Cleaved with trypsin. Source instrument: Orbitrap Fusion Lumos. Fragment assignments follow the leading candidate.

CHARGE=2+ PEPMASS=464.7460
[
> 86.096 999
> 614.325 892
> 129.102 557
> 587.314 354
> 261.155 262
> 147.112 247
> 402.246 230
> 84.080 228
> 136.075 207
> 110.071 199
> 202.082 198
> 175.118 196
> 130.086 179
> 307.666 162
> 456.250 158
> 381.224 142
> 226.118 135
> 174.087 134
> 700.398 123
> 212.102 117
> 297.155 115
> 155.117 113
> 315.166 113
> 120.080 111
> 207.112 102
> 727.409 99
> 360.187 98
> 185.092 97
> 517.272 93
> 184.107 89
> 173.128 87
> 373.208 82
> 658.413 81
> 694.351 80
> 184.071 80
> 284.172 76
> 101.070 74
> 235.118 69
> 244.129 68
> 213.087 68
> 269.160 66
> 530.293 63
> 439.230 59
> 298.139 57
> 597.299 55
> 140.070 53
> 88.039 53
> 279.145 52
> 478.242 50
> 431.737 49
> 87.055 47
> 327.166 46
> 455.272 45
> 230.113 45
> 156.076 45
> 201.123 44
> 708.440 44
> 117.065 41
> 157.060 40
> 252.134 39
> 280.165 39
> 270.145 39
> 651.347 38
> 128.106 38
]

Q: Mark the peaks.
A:
y1 +R	175.118
y3 +VQ	402.246
y4 +D	517.272
y5 +P	614.325
y5++	307.666
y6 +L	727.409
b2 +NS	202.082
b3 +L	315.166
y5-NH3	597.299
b2-H2O	184.071
b3-H2O	297.155
b3-NH3	298.139
a1	87.055
a2	174.087
internal-SL-CO	173.128
internal-PD-CO	185.092
internal-SL	201.123
internal-PD	213.087
Imm-L/I	86.096
Imm-D	88.039
Imm-Q	101.070

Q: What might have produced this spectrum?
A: NSLPDVQR
Estimated confidence: 99%